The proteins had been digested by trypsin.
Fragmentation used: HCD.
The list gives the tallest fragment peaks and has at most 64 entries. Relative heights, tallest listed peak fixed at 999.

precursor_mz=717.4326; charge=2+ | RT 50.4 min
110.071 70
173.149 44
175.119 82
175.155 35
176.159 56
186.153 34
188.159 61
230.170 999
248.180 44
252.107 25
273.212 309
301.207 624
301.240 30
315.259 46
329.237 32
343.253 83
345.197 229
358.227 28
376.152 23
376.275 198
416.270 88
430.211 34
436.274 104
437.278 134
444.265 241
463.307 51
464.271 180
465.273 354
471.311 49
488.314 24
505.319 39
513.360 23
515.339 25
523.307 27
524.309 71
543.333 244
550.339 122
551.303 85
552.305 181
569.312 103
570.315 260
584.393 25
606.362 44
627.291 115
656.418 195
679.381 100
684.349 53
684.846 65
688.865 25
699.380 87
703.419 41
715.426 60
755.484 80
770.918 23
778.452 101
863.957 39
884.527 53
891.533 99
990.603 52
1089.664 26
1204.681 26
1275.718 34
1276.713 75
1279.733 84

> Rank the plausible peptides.
[+229.1629]-DVVIVESSK[+229.1629] (high, 99%)

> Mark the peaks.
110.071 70 none
173.149 44 none
175.119 82 none
175.155 35 none
176.159 56 none
186.153 34 none
188.159 61 none
230.170 999 intact tag
248.180 44 none
252.107 25 none
273.212 309 none
301.207 624 none
301.240 30 none
315.259 46 none
329.237 32 none
343.253 83 none
345.197 229 b(1)
358.227 28 none
376.152 23 none
376.275 198 y(1)
416.270 88 a(2)
430.211 34 none
436.274 104 none
437.278 134 none
444.265 241 b(2)
463.307 51 y(2)
464.271 180 none
465.273 354 none
471.311 49 none
488.314 24 none
505.319 39 none
513.360 23 none
515.339 25 a(3)
523.307 27 none
524.309 71 none
543.333 244 b(3)
550.339 122 y(3)
551.303 85 none
552.305 181 none
569.312 103 none
570.315 260 none
584.393 25 none
606.362 44 none
627.291 115 none
656.418 195 b(4)
679.381 100 y(4)
684.349 53 none
684.846 65 none
688.865 25 none
699.380 87 none
703.419 41 none
715.426 60 none
755.484 80 b(5)
770.918 23 none
778.452 101 y(5)
863.957 39 none
884.527 53 b(6)
891.533 99 y(6)
990.603 52 y(7)
1089.664 26 y(8)
1204.681 26 none
1275.718 34 none
1276.713 75 none
1279.733 84 none

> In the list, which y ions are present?
y1, y2, y3, y4, y5, y6, y7 and y8.

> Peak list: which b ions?
b1, b2, b3, b4, b5 and b6.

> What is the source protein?
Chromatin assembly factor 1 subunit A (Chaf1a, Q9QWF0, Mus musculus), residues 515 to 523.

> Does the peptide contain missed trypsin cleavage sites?
No missed cleavages.